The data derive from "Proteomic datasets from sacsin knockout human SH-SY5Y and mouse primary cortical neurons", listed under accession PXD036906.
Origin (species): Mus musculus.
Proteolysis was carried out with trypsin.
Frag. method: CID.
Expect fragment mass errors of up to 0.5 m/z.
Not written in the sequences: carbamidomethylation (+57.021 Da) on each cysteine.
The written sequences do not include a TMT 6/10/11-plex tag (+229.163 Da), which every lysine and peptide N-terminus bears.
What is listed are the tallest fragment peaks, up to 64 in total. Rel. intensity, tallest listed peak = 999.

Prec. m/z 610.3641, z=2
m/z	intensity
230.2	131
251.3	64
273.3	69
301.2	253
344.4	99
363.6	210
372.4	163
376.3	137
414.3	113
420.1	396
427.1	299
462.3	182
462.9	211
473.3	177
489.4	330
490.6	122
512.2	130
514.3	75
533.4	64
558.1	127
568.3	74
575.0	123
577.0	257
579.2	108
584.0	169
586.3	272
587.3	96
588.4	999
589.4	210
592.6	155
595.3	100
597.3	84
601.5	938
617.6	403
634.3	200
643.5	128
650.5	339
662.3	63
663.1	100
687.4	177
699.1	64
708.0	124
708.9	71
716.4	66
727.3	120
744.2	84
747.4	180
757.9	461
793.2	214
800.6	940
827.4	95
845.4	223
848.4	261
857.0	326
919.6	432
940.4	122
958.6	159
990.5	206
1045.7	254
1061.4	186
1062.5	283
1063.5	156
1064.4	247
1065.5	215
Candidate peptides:
1. AATITGTLSR (confidence 99%)
Precursor mass error: +0.1 ppm | Explained intensity: 30% | Residues the ladder does not order: G6-T7
Matched peaks:
- 273.3: a1
- 301.2: b1
- 372.4: b2
- 473.3: b3
- 533.4: y5
- 568.3: b4-H2O
- 586.3: b4
- 587.3: b4 iso1
- 601.5: parent-H2O^2
- 634.3: y6
- 687.4: b5
- 716.4: a6
- 747.4: y7
- 827.4: b7-H2O
- 845.4: b7
- 848.4: y8
- 919.6: y9
- 958.6: b8
- 1045.7: b9